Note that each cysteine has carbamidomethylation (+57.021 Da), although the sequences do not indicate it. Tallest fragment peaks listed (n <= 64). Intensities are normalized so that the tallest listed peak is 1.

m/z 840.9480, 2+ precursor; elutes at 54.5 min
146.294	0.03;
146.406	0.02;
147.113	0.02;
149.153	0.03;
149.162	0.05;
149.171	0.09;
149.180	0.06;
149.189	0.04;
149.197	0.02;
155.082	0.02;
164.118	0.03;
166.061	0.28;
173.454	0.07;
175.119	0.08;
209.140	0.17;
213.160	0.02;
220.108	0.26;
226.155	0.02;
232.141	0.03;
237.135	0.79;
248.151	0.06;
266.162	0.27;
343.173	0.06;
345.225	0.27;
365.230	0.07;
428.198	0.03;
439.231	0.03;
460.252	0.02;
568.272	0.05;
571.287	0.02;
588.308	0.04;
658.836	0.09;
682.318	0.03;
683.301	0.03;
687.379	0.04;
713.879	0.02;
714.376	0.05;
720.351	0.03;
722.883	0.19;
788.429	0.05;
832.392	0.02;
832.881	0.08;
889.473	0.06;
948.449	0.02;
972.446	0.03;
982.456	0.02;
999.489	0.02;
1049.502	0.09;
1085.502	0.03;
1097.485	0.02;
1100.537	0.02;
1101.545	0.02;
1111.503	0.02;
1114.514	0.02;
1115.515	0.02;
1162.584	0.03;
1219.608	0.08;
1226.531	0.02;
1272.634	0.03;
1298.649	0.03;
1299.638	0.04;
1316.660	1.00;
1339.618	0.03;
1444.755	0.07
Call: VHKPGLCTTVQDIGR [0.99]
Modified residues: only the fixed ones | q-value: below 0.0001 | Taxon: Fusobacterium nucleatum | Observed mass: 1679.881 Da
Interpreted peaks: 175.119 -> y1; 232.141 -> y2; 345.225 -> y3; 460.252 -> y4; 588.308 -> y5; 687.379 -> y6; 788.429 -> y7; 889.473 -> y8; 1049.502 -> y9; 1162.584 -> y10; 1219.608 -> y11; 1316.660 -> y12; 658.836 -> y12²⁺; 1444.755 -> y13; 722.883 -> y13²⁺; 237.135 -> b2; 365.230 -> b3; 571.287 -> y5-NH3; 1298.649 -> y12-H2O; 1299.638 -> y12-NH3; 713.879 -> y13-H2O²⁺; 714.376 -> y13-NH3²⁺; 209.140 -> a2; 155.082 -> internal-PG; 226.155 -> internal-KP; 266.162 -> internal-HK; 428.198 -> internal-PGLC

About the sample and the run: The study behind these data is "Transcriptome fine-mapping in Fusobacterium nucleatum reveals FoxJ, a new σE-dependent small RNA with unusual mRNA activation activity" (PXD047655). In terms of species, the sample is from Fusobacterium nucleatum subsp. nucleatum ATCC 23726. Sample conditions: strain: ATCC 23726; material: cells; genome: NZ_CP028109.1. Cleavage enzyme: trypsin. MS/MS on Orbitrap Fusion, fragmentation by HCD.